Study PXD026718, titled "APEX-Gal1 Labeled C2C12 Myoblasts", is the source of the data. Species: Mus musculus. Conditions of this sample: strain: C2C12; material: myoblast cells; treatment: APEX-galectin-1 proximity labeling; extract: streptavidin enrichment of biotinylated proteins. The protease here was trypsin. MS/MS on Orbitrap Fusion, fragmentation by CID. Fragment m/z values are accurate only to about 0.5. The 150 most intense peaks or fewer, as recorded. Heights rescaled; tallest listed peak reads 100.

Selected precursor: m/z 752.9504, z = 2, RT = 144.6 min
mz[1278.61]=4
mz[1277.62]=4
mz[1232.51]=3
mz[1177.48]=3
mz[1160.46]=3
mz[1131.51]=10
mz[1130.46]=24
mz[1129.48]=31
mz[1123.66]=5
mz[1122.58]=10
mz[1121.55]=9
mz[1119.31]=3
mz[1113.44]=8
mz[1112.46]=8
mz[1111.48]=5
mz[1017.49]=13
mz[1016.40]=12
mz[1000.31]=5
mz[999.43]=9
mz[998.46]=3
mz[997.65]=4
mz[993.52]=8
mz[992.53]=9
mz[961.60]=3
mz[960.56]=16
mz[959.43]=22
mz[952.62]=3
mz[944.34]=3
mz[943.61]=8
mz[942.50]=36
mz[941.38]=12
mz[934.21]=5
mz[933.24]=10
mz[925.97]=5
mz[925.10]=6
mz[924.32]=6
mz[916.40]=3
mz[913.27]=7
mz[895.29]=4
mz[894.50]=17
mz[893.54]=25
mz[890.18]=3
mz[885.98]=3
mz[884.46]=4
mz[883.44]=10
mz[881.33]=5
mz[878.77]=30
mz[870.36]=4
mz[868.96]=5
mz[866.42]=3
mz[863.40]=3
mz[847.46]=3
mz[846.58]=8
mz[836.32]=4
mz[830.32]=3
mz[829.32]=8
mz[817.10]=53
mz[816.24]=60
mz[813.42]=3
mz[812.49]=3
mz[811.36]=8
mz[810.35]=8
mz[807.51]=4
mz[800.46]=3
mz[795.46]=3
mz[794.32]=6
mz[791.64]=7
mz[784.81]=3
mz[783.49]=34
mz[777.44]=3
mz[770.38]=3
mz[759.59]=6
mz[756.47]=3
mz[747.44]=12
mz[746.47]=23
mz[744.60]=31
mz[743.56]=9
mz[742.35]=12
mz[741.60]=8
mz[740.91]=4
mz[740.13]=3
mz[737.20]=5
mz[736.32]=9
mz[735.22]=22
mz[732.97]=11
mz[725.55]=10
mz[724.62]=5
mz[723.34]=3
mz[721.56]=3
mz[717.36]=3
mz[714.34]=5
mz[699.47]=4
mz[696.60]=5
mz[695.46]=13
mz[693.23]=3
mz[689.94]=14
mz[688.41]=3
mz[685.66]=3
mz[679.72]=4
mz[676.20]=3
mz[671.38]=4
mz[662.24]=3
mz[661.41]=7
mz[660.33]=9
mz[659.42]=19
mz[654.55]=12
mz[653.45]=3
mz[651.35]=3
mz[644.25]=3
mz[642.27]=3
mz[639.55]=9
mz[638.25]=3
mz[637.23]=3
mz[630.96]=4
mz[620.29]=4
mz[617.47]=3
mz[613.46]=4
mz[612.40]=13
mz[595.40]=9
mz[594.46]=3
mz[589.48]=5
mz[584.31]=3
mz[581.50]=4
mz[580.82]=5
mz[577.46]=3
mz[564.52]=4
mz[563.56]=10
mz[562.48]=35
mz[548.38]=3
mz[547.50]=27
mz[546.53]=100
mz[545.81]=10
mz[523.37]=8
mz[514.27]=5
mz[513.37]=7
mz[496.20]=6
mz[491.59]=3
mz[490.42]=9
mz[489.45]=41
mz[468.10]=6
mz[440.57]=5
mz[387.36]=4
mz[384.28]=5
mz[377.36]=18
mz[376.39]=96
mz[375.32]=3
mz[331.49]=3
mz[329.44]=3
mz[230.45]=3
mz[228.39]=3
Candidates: {"NIGVEVFSLGIK[TMT6plex]": 0.99}
Modifications: a TMT 6/10/11-plex tag on K12; Molecular formula: C67[13C]4H118N15[15N]O19; Calculated mass: 1503.8864 Da; Explained intensity: 44%; Cleavages seen: 9 of 11; Protein match: Collagen alpha-1(XII) chain (Col12a1, Q60847); Species: Mus musculus; Measured neutral mass: 1503.886 Da
Fragment matches: 376.39 is y1, 377.36 is y1 iso1, 384.28 is b4, 489.45 is y2, 490.42 is y2 iso1, 496.20 is b5-NH3, 513.37 is b5, 546.53 is y3, 547.50 is y3 iso1, 595.40 is b6-NH3, 612.40 is b6, 613.46 is b6 iso1, 639.55 is y10²⁺, 659.42 is y4, 660.33 is y4 iso1, 742.35 is b7-NH3, 746.47 is y5, 747.44 is y5 iso1, 893.54 is y6, 894.50 is y6 iso1, 941.38 is b9-H2O, 942.50 is b9-NH3, 943.61 is b9-NH3 iso1, 959.43 is b9, 960.56 is b9 iso1, 992.53 is y7, 999.43 is b10-NH3, 1000.31 is b10-NH3 iso1, 1016.40 is b10, 1121.55 is y8, 1129.48 is b11, 1130.46 is b11 iso1